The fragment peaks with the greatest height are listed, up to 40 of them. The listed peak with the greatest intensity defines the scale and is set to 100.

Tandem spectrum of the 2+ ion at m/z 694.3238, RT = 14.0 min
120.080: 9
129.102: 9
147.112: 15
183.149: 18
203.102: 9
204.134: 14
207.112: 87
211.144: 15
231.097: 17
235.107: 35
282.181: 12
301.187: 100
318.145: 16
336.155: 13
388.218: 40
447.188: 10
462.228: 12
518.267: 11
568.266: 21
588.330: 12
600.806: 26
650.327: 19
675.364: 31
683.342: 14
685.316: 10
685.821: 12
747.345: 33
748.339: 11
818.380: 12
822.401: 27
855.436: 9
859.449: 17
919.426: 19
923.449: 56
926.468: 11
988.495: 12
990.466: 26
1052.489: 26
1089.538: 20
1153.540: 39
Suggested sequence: SFTETM[Oxidation]SSLSPGK - 99%
Mods: oxidation on M6 | Formula: C58H94N14O23S | Backbone bonds with an ion: 10 of 12 | Organism: Homo sapiens | Order taken from the database: S1-F2, S8-L9
Fragment ions: 301.187 -> y3 | 207.112 -> a2 | 923.449 -> y9 | 388.218 -> y4 | 1153.540 -> y11 | 235.107 -> b2 | 675.364 -> y7 | 822.401 -> y8 | 1052.489 -> y10 | 568.266 -> y11-H2O 2+ | 1089.538 -> y11-CH4SO | 231.097 -> internal TE | 859.449 -> y9-CH4SO | 318.145 -> b3-H2O | 147.112 -> y1 | 204.134 -> y2 | 336.155 -> b3 | 588.330 -> y6 | 685.821 -> precursor-H2O 2+ 13C | 988.495 -> y10-CH4SO | 462.228 -> y9 2+ | 685.316 -> precursor-H2O 2+ | 447.188 -> b4-H2O | 120.080 -> imm. F | 203.102 -> internal TE-CO | 129.102 -> y1-H2O
Likely also present: SVPLATAPM[Oxidation]AEQR/2 at m/z 693.86, with 747.345 -> y6 | 818.380 -> y7 | 919.426 -> y8 | 990.466 -> y9

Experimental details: The sample comes from Homo sapiens. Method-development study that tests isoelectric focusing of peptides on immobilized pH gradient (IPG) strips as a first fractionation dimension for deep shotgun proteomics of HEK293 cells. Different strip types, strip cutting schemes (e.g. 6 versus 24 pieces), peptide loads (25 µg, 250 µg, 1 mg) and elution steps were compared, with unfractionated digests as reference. Sample details: run type: fraction series; strain: HEK293; material: cells; fraction: 10. Digestion of the proteins employed trypsin. The method of fragmentation was HCD.